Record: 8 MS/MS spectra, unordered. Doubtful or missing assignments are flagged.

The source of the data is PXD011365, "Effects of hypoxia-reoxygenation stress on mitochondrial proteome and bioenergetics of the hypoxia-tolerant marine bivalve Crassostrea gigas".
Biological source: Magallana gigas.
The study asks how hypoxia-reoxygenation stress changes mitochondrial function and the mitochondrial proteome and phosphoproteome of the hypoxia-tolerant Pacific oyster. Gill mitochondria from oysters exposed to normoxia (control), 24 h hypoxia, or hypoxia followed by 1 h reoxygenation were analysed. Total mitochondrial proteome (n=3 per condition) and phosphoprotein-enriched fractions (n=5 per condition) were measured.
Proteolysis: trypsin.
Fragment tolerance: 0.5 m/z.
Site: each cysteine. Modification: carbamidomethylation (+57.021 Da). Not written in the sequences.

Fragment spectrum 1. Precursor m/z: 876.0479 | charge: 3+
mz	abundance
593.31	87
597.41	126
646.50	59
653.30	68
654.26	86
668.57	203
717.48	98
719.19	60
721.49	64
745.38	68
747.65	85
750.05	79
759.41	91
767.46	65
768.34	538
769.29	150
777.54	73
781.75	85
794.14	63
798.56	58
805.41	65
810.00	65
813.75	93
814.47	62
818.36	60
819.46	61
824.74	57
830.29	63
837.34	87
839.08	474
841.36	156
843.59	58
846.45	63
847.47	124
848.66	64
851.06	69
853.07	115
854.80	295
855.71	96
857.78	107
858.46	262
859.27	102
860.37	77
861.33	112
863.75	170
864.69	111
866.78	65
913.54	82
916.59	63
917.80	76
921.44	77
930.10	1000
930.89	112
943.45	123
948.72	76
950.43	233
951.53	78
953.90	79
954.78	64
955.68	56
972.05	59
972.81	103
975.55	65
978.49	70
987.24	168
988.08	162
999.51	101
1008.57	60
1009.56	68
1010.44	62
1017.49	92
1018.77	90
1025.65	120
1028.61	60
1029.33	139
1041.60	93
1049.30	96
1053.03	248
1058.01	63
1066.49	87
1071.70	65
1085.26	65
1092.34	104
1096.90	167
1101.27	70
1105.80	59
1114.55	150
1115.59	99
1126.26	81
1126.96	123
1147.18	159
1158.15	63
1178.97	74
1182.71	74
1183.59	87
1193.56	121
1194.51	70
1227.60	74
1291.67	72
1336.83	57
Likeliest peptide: TYDCLDPGSNEFLDDYQAFLDK (confidence 90%)
Fragment ions: 593.31 is y5, 721.49 is y6, 999.51 is y8, 1114.55 is y9, 1227.60 is y10, 853.07 is y14 2+, 930.10 is y16 2+, 653.30 is b5, 768.34 is b6, 1017.49 is b17 2+, 1053.03 is b18 2+, 769.29 is b6 13C, 1115.59 is y9 13C

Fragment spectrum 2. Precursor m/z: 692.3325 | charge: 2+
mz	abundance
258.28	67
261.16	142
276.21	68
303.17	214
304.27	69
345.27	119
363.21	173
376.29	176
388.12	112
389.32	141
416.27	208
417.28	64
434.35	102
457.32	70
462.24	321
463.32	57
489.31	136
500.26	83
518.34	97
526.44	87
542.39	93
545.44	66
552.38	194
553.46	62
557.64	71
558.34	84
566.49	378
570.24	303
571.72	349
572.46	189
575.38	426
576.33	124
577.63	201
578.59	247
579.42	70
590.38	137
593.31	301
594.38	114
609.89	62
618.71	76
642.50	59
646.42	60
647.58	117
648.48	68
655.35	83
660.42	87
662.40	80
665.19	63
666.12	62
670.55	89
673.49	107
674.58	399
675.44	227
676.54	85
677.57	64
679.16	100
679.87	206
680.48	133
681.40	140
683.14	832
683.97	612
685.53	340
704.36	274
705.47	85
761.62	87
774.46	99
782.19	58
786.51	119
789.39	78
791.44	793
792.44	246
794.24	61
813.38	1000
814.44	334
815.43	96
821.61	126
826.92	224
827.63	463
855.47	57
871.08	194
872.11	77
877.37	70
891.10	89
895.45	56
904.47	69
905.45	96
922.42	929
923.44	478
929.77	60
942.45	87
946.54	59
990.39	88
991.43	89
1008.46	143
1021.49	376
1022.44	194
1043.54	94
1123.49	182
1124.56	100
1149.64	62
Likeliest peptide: FSQVMSNTLDNK (confidence 99%)
Fragment ions: 261.16 is y2, 376.29 is y3, 489.31 is y4, 590.38 is y5, 704.36 is y6, 791.44 is y7, 922.42 is y8, 1021.49 is y9, 1149.64 is y10, 575.38 is y10 2+, 618.71 is y11 2+, 363.21 is b3, 462.24 is b4, 593.31 is b5, 794.24 is b7, 895.45 is b8, 1008.46 is b9, 1123.49 is b10, 904.47 is y8-H2O, 905.45 is y8-NH3, 877.37 is b8-H2O, 990.39 is b9-H2O, 991.43 is b9-NH3, 683.14 is p-H2O 2+, 463.32 is b4 13C, 594.38 is b5 13C, 705.47 is y6 13C, 792.44 is y7 13C, 923.44 is y8 13C, 1022.44 is y9 13C, 1124.56 is b10 13C

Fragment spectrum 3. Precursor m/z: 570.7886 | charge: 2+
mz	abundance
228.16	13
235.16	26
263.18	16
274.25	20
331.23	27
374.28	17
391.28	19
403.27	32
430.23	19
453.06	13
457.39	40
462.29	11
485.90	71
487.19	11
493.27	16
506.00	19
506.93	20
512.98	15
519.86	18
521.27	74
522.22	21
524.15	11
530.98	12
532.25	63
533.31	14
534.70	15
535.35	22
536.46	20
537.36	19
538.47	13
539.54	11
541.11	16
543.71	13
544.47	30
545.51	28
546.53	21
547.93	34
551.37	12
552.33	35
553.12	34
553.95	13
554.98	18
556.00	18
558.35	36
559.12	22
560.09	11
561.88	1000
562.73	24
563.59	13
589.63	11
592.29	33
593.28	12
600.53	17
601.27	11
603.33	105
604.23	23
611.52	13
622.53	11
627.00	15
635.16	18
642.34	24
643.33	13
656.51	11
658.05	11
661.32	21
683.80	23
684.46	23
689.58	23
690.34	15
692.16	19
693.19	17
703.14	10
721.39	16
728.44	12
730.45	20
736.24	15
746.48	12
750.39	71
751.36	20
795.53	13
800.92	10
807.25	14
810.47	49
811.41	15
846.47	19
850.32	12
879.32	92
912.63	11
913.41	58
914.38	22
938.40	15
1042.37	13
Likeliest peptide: QVYFAEEVR (confidence 99%)
Fragment ions: 403.27 is y3, 532.25 is y4, 603.33 is y5, 750.39 is y6, 913.41 is y7, 457.39 is y7 2+, 506.93 is y8 2+, 521.27 is b4-NH3, 592.29 is b5-NH3, 561.88 is p-H2O 2+, 522.22 is b4-NH3 13C, 533.31 is y4 13C, 593.28 is b5-NH3 13C, 604.23 is y5 13C, 751.36 is y6 13C, 914.38 is y7 13C

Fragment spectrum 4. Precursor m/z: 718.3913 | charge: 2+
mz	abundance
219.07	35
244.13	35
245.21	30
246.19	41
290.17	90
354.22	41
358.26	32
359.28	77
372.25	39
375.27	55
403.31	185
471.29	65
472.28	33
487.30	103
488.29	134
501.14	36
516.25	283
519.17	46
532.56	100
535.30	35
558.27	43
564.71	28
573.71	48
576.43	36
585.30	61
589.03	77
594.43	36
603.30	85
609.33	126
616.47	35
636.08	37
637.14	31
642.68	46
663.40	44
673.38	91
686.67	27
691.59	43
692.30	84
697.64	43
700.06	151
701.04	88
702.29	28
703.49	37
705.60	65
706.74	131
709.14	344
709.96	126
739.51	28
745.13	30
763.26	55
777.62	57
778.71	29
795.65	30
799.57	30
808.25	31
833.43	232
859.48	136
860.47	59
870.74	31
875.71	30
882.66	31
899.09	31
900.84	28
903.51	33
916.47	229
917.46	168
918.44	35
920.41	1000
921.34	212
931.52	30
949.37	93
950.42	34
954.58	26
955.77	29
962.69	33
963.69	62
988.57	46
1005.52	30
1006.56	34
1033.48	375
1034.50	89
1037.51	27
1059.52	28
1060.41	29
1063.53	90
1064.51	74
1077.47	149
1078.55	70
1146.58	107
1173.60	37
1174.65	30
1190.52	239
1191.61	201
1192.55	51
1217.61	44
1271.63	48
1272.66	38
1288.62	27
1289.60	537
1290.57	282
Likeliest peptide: AFALLSCWQLVK (confidence 99%)
Fragment ions: 246.19 is y2, 359.28 is y3, 487.30 is y4, 673.38 is y5, 833.43 is y6, 920.41 is y7, 1033.48 is y8, 1146.58 is y9, 1217.61 is y10, 609.33 is y10 2+, 219.07 is b2, 290.17 is b3, 403.31 is b4, 516.25 is b5, 603.30 is b6, 763.26 is b7, 949.37 is b8, 1077.47 is b9, 1190.52 is b10, 1289.60 is b11, 585.30 is b6-H2O, 1059.52 is b9-H2O, 1060.41 is b9-NH3, 1173.60 is b10-NH3, 1271.63 is b11-H2O, 375.27 is a4, 488.29 is a5, 709.14 is p-H2O 2+, 921.34 is y7 13C, 950.42 is b8 13C, 1034.50 is y8 13C, 1078.55 is b9 13C, 1174.65 is b10-NH3 13C, 1191.61 is b10 13C, 1290.57 is b11 13C

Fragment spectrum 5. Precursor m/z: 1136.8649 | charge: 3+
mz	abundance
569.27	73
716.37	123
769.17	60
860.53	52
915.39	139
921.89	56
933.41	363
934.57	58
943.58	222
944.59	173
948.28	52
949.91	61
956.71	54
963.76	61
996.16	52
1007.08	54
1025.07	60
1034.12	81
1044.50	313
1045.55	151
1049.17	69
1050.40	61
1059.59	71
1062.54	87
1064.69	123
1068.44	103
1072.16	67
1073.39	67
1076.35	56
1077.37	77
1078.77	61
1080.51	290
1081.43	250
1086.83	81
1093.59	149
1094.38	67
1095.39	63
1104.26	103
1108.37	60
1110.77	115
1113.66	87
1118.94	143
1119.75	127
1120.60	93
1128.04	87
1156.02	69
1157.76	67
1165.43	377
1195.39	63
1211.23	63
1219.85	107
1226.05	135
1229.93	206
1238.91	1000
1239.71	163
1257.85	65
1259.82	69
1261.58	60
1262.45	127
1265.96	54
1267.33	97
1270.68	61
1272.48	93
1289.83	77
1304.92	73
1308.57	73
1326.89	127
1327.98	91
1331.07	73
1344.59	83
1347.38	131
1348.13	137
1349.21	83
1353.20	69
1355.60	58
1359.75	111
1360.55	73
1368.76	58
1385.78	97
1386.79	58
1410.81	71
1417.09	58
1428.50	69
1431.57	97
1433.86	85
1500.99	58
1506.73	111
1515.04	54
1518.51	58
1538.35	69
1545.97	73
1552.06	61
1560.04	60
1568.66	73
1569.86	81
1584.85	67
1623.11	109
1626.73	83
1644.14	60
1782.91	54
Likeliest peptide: TEDEDDDIFPDTLYILQDLLTNIFDFCK (confidence 90%)
Fragment ions: 569.27 is y4, 716.37 is y5, 943.58 is y7, 1044.50 is y8, 1157.76 is y9, 1270.68 is y10, 1385.78 is y11, 1165.43 is y19 2+, 1238.91 is y20 2+, 933.41 is b8, 1080.51 is b9, 1506.73 is b13, 1782.91 is b15, 1347.38 is b23 2+, 1368.76 is y11-NH3, 1229.93 is y20-H2O 2+, 915.39 is b8-H2O, 1062.54 is b9-H2O, 934.57 is b8 13C, 1045.55 is y8 13C, 1081.43 is b9 13C, 1386.79 is y11 13C

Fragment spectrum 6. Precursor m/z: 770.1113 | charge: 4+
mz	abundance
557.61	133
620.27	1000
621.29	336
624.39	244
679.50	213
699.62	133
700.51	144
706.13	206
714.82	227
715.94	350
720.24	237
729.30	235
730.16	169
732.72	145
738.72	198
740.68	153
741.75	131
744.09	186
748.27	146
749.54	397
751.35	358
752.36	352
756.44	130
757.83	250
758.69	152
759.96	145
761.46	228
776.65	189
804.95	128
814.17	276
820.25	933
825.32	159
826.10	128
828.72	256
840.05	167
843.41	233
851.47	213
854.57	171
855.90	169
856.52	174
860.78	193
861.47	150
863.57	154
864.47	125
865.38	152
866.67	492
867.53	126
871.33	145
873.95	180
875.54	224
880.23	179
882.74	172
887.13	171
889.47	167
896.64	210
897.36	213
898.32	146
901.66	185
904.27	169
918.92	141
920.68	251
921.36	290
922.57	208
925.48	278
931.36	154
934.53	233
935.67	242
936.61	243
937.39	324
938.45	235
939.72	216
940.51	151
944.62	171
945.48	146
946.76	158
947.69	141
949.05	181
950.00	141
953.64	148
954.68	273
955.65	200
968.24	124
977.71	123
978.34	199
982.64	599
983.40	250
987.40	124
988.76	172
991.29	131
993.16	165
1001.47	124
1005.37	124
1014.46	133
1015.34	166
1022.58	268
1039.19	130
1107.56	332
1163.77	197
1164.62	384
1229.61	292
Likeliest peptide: GVFHGIENFINEASYMSM(+15.99)IGLMPGFGDK (confidence 70%) or GVFHGIENFINEASYM(+15.99)SMIGLMPGFGDK (confidence 25%)
Fragment ions, taking the likeliest candidate: 620.27 is y6, 751.35 is y7, 921.36 is y9, 825.32 is y15 2+, 982.64 is y18 2+, 1039.19 is y19 2+, 1001.47 is b9, 840.05 is b15 2+, 949.05 is b17 2+, 1022.58 is b18 2+, 1107.56 is b20 2+, 1229.61 is b22 2+, 749.54 is b14-H2O 2+, 925.48 is y17 2+ or y25 3+, 621.29 is y6 13C

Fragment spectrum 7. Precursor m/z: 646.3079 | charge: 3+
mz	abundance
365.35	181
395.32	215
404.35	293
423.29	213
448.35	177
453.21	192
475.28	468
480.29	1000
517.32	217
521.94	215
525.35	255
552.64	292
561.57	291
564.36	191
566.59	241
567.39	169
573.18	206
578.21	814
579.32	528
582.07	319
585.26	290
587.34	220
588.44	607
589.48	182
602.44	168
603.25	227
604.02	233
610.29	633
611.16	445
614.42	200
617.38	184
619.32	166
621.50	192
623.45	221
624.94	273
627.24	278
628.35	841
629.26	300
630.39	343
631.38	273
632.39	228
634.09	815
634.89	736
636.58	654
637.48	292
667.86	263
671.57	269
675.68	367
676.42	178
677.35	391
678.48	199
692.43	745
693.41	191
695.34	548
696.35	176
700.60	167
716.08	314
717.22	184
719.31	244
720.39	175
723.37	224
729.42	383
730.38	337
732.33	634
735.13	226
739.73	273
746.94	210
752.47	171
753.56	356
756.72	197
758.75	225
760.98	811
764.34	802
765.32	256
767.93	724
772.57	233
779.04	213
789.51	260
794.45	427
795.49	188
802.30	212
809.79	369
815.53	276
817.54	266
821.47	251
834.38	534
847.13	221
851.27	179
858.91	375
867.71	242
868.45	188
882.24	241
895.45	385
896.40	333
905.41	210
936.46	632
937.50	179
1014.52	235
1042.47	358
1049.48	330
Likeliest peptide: DSTLGEIVNLMSVDCQR (confidence 99%)
Fragment ions: 578.21 is y4, 677.35 is y5, 764.34 is y6, 895.45 is y7, 667.86 is y11 2+, 732.33 is y12 2+, 760.98 is y13 2+, 817.54 is y14 2+, 603.25 is b6, 815.53 is b8, 1042.47 is b10, 521.94 is b10 2+, 587.34 is b11 2+, 585.26 is b6-H2O, 678.48 is y5 13C, 765.32 is y6 13C

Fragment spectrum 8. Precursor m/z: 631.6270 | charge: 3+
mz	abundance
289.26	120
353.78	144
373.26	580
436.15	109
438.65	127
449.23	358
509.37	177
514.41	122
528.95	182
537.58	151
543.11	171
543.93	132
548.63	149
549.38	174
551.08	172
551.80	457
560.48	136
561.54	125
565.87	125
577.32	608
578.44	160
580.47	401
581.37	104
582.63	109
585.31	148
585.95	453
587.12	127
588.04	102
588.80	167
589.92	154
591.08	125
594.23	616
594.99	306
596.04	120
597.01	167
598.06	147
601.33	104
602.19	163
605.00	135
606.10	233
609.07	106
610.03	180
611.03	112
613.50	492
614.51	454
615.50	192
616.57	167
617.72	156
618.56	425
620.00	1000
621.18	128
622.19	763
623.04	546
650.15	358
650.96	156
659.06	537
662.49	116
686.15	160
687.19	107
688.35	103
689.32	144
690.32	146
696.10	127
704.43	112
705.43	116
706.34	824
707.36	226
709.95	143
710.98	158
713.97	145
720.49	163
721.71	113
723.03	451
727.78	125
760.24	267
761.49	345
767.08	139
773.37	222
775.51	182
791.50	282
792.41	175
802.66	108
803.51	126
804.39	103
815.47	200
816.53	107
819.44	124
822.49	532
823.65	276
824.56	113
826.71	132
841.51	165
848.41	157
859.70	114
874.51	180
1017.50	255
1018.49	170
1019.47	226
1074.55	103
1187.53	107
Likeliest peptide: KGWAFNSPEGIEQCNR (confidence 99%)
Fragment ions: 449.23 is y3, 577.32 is y4, 706.34 is y5, 819.44 is y6, 551.80 is y9 2+, 761.49 is y13 2+, 704.43 is b6, 791.50 is b7, 1017.50 is b9, 509.37 is b9 2+, 1074.55 is b10, 1187.53 is b11, 594.23 is b11 2+, 659.06 is b12 2+, 723.03 is b13 2+, 689.32 is y5-NH3, 773.37 is b7-H2O, 289.26 is y2 or y4 2+, 578.44 is y4 13C, 707.36 is y5 13C, 792.41 is b7 13C, 1018.49 is b9 13C